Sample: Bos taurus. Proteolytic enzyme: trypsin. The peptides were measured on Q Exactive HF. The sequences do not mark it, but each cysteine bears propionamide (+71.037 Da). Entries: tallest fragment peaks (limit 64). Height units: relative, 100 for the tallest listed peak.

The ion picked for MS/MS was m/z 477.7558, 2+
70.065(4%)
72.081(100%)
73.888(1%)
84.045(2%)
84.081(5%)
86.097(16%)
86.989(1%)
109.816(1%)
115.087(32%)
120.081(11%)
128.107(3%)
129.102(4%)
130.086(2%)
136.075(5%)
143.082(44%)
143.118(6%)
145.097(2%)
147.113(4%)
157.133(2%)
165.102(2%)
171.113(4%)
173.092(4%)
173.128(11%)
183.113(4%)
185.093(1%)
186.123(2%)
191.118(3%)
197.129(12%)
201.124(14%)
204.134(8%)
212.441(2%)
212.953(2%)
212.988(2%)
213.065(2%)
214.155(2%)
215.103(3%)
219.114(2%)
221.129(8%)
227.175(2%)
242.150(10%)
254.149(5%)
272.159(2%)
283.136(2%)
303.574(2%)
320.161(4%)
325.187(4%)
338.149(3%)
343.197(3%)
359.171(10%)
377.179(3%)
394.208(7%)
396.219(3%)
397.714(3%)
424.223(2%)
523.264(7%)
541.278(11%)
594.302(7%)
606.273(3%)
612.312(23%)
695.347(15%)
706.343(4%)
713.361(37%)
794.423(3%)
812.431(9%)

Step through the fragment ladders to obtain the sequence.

Precursor (2+) at m/z 477.7558: neutral mass 953.497 Da.

y ladder as read from the C-terminus, with water plus a proton (19.018) as the base:
y1 147.113: +128.095 = K
y2 204.134: +57.021 = G
y3 394.208: +190.074 = W(+3.99)
y4 541.278: +147.070 = F
y5 612.312: +71.034 = A
y6 713.361: +101.049 = T
y7 812.431: +99.070 = V
From the final y ion to the full peptide (MH+): 142.07 = maybe A + A

Here is the b series, read from the N-terminus and starting from a proton (1.007):
b2 143.082: +142.075 = maybe A + A
b3 242.150: +99.068 = V
b4 343.197: +101.047 = T

Putting the steps together: <gap 142.075>VTAFW[Trp->Kynurenin]GK. This is not a full sequence.

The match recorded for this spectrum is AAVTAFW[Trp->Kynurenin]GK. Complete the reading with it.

AA weighs 142.074, for the gap of 142.075.
Total: 953.497 Da calculated, 953.497 Da from the precursor.

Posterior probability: 90%
Peaks accounted for: y1 147.11; y2 204.13; y3 394.21; y4 541.28; y5 612.31; y6 713.36; y7 812.43; b2 143.08; b3 242.15; b4 343.20; y1-H2O 129.10; y1-NH3 130.09; y2-H2O 186.12; y3-NH3 377.18; y4-H2O 523.26; y6-H2O 695.35; y7-H2O 794.42; y7-H2O++ 397.71; b4-H2O 325.19; b5-H2O 396.22; a2 115.09; a3 214.16; internal AV-CO 143.12; internal TA-CO 145.10; internal AV 171.11; internal TA 173.09; internal VT-CO 173.13; internal VT-H2O 183.11; internal AF-CO 191.12; internal VT 201.12; internal AF 219.11; internal AVT-H2O 254.15; internal AVT 272.16; internal TAF 320.16; internal FW[Trp->Kynurenin] 338.15; Imm-V 72.08; Imm-K-NH3 84.08; Imm-F 120.08